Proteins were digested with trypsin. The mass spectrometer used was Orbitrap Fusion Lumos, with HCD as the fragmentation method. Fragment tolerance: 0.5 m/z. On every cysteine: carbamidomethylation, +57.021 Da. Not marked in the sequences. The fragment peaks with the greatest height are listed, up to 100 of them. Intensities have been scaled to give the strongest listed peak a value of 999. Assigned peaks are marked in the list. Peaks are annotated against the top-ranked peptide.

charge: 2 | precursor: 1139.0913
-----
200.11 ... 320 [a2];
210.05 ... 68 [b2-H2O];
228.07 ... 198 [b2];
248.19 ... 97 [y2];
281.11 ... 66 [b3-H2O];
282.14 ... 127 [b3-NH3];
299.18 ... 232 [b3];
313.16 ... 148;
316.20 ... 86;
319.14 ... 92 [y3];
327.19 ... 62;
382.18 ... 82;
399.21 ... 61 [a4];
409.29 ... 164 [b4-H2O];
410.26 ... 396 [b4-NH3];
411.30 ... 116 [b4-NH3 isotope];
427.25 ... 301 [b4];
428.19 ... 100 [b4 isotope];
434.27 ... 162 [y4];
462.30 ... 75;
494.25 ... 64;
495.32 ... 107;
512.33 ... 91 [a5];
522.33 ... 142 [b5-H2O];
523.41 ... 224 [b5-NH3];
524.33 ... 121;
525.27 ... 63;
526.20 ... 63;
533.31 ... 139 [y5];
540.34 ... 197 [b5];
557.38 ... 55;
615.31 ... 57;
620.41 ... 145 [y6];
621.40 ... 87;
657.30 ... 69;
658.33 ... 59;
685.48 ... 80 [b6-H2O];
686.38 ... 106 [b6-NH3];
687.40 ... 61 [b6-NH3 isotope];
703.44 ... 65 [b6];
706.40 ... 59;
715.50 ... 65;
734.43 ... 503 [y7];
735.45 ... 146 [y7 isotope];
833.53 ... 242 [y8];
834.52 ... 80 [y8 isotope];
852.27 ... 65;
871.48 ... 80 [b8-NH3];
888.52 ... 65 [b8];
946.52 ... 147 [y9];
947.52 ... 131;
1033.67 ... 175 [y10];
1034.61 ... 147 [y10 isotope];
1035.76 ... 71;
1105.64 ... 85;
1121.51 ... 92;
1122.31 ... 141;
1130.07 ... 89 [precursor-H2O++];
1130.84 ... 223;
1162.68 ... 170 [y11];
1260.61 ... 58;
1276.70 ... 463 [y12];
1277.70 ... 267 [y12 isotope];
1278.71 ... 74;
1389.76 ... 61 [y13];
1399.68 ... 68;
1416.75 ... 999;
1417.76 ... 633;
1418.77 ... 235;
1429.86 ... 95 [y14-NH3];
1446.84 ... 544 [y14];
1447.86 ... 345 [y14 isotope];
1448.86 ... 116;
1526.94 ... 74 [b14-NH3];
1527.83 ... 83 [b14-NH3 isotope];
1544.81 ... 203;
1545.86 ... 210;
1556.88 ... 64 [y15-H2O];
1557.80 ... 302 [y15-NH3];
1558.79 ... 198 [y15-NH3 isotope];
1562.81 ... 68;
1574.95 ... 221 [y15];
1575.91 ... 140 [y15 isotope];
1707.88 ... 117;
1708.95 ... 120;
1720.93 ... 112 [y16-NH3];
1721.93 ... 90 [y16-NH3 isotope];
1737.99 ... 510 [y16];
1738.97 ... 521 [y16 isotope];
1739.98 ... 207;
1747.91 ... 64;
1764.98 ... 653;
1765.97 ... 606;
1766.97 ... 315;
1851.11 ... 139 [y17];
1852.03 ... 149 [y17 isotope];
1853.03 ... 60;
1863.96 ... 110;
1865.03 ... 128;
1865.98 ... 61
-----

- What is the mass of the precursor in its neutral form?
  2276.168 Da, the result of (m/z minus 1.00728) times 2.

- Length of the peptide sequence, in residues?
  Peptide length = 21 residues.

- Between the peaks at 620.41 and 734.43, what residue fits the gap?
  The distance between the peaks is 114.02, which fits the residue mass of asparagine (N), 114.04.

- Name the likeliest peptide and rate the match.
  QVAQIYQGINESLVNSVDATK [99%]

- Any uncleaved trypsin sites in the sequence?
  None were missed.

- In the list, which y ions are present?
  y2, y3, y4, y5, y6, y7, y8, y9, y10, y11, y12, y13, y14, y15, y16 and y17.

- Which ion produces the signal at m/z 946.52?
  m/z: 946.52 | Ion: y9 | Description: the last 9 residues (LVNSVDATK), charge 1+